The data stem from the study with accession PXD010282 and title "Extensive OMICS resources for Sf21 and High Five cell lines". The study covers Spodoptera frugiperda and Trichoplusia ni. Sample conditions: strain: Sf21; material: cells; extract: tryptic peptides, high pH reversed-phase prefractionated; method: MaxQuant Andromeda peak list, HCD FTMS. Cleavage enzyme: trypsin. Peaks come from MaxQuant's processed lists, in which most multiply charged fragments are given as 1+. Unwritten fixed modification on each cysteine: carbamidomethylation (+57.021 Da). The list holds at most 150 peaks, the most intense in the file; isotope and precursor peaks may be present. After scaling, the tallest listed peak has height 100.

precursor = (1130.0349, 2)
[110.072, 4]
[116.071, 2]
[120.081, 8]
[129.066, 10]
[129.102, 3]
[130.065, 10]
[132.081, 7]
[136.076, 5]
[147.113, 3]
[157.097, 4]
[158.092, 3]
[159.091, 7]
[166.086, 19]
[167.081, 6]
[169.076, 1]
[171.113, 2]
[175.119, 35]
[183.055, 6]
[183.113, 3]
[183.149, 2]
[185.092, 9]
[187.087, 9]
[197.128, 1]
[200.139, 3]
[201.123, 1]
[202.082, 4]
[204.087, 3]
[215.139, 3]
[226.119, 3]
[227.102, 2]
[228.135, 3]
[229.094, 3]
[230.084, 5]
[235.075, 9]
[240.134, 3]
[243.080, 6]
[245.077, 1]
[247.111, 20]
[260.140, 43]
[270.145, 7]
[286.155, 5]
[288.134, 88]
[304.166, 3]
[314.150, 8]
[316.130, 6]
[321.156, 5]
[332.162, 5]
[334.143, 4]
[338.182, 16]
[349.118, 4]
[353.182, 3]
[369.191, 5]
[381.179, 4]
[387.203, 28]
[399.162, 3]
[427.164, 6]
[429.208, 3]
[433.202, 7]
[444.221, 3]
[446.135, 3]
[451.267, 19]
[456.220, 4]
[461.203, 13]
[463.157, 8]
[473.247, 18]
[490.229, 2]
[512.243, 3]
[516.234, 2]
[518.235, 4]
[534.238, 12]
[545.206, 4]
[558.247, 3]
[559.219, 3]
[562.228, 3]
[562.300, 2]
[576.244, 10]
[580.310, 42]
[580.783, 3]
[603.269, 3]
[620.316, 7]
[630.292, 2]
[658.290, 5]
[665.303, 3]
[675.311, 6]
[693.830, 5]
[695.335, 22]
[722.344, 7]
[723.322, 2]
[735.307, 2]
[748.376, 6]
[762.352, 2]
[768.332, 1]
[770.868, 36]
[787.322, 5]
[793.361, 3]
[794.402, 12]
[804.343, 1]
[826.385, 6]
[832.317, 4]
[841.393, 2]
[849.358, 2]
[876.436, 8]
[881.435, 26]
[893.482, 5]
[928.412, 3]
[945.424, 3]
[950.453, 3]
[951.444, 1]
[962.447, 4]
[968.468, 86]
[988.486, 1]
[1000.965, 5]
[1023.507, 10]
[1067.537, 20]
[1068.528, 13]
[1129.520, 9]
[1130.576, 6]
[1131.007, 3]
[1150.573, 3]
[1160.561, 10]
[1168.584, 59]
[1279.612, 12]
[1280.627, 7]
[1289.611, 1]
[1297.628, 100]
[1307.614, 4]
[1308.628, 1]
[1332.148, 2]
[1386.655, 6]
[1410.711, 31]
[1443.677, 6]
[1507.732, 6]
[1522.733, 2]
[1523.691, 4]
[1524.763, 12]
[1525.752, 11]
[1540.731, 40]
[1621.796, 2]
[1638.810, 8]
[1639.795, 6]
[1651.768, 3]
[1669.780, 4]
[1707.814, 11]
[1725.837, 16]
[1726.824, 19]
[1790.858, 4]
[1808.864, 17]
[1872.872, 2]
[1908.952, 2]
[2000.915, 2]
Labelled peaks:
175.119 y1 +R
338.182 y2 +Y
451.267 y3 +I
580.310 y4 +E
695.335 y5 +D
794.402 y6 +V
881.435 y7 +S
968.468 y8 +S
1067.537 y9 +V
1168.584 y10 +T
1297.628 y11 +E
1410.711 y12 +I
1524.763 y13 +N
1638.810 y14 +N
1725.837 y15 +S
1872.872 y16 +M(+15.99)
288.134 b2 +TW
387.203 b3 +V
534.238 b4 +M(+15.99)
735.307 b6 +SN
849.358 b7 +N
962.447 b8 +I
158.092 y1-NH3
321.156 y2-NH3
562.300 y4-H2O
950.453 y8-H2O
951.444 y8-NH3
1150.573 y10-H2O
1279.612 y11-H2O
1507.732 y13-NH3
1707.814 y15-H2O
1808.864 y16-CH4SO
369.191 b3-H2O
260.140 a2
183.113 internal TV-H2O
200.139 internal NI-CO
201.123 internal TV
202.082 internal SN
228.135 internal NI
229.094 internal NN
235.075 internal M(+15.99)S
245.077 internal DE
247.111 internal VM(+15.99)
286.155 internal WV
316.130 internal VM(+15.99)S-H2O
334.143 internal VM(+15.99)S
349.118 internal M(+15.99)SN
429.208 internal SNNI
463.157 internal M(+15.99)SNN
136.076 immonium Y
159.091 immonium W
Possible identities:
#1 TWVM(+15.99)SNNIETVSSVDEIYR [almost certain]
Modifications: oxidation on M4; Elemental formula: C97H151N25O35S; Explained intensity: 60%; Bonds covered: 17 of 18; Protein's organism: Spodoptera frugiperda